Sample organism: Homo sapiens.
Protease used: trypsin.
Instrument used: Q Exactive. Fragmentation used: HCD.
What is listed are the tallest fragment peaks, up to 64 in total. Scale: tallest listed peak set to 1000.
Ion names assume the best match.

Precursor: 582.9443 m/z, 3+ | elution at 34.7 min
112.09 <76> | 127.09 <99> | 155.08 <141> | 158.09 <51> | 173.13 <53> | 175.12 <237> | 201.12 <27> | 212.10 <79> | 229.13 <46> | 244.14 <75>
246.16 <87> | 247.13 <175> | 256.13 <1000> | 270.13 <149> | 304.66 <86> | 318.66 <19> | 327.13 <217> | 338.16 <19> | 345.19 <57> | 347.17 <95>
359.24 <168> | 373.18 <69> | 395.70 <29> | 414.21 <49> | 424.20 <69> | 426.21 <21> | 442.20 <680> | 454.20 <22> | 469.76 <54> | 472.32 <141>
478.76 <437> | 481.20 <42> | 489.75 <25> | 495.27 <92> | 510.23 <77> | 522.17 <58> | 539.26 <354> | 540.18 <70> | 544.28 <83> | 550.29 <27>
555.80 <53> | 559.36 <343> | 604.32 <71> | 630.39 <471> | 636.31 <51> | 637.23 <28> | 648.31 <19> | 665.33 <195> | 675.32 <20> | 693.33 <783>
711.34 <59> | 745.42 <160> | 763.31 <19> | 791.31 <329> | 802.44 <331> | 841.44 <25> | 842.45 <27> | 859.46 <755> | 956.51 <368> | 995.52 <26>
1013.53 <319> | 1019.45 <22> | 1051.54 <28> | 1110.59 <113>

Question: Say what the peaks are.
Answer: {"112.09": "imm(R-NH3)", "127.09": "internal PG-CO", "155.08": "internal PG", "158.09": "y1-NH3", "173.13": "internal SL-CO", "175.12": "y1", "201.12": "internal SL", "212.10": "internal GPG", "229.13": "y2-NH3", "244.14": "b2", "246.16": "y2", "270.13": "b5-H3PO4++", "318.66": "b6-H3PO4++", "327.13": "internal PGGD", "345.19": "a3", "347.17": "b7-H3PO4++", "359.24": "y3", "373.18": "b3", "395.70": "b8-H3PO4++", "424.20": "b9-H3PO4++", "442.20": "b4-H3PO4", "469.76": "y10-H2O++", "472.32": "y4", "478.76": "y10++", "481.20": "internal PGPGGD", "510.23": "b11-H3PO4++", "522.17": "b4-H2O", "539.26": "b5-H3PO4", "540.18": "b4", "550.29": "p-H3PO4+++", "555.80": "y12++", "559.36": "y5", "604.32": "y13++", "630.39": "y6", "636.31": "b6-H3PO4", "637.23": "b5", "693.33": "b7-H3PO4", "745.42": "y7", "763.31": "a7", "791.31": "b7", "802.44": "y8", "841.44": "y9-H2O", "842.45": "y9-H2O iso1", "859.46": "y9", "956.51": "y10", "995.52": "y11-H2O", "1013.53": "y11", "1019.45": "b11-H3PO4", "1110.59": "y12"}

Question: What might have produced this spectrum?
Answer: RSES(+79.97)PPGPGGDASLLAR (0.95)

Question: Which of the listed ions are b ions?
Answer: b2, b3, b4, b5 and b7.

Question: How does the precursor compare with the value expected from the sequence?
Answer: theoretical_mz=582.9439; error=+0.7 ppm.

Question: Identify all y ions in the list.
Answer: y1, y2, y3, y4, y5, y6, y7, y8, y9, y10, y11, y12 and y13.